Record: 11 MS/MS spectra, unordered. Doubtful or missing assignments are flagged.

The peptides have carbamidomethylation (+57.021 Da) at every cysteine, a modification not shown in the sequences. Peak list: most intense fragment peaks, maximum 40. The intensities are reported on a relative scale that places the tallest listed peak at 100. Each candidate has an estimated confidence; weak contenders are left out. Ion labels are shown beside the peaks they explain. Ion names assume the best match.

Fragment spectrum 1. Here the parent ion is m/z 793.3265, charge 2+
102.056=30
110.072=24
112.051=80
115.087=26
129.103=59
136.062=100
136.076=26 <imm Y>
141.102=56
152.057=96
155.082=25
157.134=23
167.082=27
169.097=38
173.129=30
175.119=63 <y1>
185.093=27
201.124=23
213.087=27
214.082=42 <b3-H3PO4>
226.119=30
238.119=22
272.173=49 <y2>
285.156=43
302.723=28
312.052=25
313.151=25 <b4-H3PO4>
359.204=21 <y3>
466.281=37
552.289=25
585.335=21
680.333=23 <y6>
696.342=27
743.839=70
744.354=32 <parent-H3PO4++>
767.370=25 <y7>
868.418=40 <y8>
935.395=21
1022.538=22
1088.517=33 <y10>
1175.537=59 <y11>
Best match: SGS[Phospho]VSGYTSAYSSPR - 65%; else S[Phospho]GSVSGYTSAYSSPR - 35%
Localization is not certain.

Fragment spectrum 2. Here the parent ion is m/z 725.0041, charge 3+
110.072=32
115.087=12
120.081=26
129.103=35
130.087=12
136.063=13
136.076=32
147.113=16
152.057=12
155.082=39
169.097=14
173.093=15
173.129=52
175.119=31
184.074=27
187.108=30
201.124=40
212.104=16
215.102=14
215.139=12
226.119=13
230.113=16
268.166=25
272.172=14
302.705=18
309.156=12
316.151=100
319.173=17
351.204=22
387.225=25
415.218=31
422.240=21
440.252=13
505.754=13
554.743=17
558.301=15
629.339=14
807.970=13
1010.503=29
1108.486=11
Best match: no peptide assigned

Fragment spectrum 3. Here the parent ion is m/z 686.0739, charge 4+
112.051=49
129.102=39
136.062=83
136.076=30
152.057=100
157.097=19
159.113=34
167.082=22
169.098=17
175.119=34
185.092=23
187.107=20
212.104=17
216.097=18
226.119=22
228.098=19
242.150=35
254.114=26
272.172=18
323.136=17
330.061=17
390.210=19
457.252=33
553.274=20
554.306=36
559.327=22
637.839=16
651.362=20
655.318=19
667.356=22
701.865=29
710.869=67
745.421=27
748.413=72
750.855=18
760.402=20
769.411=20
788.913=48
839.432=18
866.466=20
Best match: unassigned

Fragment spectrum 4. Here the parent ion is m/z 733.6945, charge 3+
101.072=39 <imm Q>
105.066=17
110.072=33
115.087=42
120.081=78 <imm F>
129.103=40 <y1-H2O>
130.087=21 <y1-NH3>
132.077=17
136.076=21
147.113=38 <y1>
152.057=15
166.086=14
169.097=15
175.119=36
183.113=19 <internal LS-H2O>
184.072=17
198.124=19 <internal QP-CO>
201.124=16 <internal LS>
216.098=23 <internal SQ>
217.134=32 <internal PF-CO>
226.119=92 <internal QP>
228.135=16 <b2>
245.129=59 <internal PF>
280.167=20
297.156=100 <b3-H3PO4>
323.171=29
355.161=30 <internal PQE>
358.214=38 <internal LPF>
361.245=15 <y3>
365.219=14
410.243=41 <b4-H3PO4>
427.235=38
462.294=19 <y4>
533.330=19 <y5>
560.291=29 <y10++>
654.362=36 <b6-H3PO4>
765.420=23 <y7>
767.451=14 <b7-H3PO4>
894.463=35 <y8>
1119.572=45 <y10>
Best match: INS[Phospho]LPFLSQPQETMATTIK - 98%
Formula: C94H156N23O33PS

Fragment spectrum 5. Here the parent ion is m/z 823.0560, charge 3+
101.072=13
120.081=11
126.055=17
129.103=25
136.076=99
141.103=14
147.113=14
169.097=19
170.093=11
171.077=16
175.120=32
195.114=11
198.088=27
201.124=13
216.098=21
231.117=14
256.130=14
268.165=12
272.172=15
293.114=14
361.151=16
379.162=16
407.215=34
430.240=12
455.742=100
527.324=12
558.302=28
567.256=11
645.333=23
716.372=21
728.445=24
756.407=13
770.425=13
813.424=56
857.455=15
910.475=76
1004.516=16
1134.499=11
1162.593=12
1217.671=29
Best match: none found

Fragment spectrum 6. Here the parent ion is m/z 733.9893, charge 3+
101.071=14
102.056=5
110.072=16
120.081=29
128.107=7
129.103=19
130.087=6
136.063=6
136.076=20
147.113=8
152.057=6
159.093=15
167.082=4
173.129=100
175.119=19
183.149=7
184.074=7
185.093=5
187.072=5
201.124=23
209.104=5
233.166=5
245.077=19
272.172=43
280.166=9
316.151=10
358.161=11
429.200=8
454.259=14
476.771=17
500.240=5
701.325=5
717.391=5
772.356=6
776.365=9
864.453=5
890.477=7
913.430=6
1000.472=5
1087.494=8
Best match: unassigned

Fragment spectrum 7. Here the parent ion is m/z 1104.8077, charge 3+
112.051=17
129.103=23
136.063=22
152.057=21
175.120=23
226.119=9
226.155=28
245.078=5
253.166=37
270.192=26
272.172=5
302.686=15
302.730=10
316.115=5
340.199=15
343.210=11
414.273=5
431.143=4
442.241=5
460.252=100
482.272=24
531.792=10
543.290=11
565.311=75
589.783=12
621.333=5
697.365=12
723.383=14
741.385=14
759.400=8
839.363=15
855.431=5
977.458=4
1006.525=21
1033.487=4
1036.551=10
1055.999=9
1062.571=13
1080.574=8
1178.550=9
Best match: no peptide assigned

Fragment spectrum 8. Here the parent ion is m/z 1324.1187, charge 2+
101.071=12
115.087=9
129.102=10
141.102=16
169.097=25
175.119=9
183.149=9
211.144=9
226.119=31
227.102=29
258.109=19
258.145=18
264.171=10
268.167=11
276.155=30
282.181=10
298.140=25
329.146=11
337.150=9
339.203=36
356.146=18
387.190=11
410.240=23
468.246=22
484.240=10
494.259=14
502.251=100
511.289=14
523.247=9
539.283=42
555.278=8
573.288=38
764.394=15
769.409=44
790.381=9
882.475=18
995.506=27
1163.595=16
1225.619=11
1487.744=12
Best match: not identified

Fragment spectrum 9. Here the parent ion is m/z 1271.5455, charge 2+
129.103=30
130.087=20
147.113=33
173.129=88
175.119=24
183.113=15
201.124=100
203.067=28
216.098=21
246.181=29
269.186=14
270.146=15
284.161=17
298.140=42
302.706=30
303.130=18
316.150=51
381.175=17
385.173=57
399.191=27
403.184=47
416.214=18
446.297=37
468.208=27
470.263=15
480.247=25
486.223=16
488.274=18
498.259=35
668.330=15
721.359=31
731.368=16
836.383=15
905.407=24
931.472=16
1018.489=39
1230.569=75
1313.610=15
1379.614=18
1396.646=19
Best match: unassigned

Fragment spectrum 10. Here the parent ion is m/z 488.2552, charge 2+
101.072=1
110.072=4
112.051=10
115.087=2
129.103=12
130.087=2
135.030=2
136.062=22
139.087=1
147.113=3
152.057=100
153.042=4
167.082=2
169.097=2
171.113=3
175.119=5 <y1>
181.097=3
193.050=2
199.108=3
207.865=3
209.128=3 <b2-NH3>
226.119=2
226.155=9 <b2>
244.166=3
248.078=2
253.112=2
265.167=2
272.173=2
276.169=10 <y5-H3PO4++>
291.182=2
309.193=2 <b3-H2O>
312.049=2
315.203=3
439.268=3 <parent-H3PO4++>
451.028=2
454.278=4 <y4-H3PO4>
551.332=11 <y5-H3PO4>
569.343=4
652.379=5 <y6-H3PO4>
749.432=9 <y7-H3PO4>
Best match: KPTPPIS[Phospho]R - 55%; else KPT[Phospho]PPISR - 45%
Localization is not certain.

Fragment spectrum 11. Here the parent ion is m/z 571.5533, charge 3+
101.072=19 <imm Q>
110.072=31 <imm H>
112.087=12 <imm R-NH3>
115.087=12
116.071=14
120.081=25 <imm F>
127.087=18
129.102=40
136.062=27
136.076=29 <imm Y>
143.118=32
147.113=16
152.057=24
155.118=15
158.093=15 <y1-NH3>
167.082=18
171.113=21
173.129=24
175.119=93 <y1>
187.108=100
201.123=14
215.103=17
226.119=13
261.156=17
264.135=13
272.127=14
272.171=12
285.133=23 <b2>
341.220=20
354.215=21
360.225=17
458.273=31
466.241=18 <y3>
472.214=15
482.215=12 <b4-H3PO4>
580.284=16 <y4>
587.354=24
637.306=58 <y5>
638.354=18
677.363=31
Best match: HFS[Phospho]QTS[Phospho]DLGNYQR - 50%; else HFSQT[Phospho]S[Phospho]DLGNYQR - 25%; else HFS[Phospho]QT[Phospho]SDLGNYQR - 20%
Localization is not certain.

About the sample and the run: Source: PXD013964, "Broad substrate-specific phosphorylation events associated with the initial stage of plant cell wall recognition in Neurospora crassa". The sample was prepared from Neurospora crassa. The peptides were measured on Q Exactive.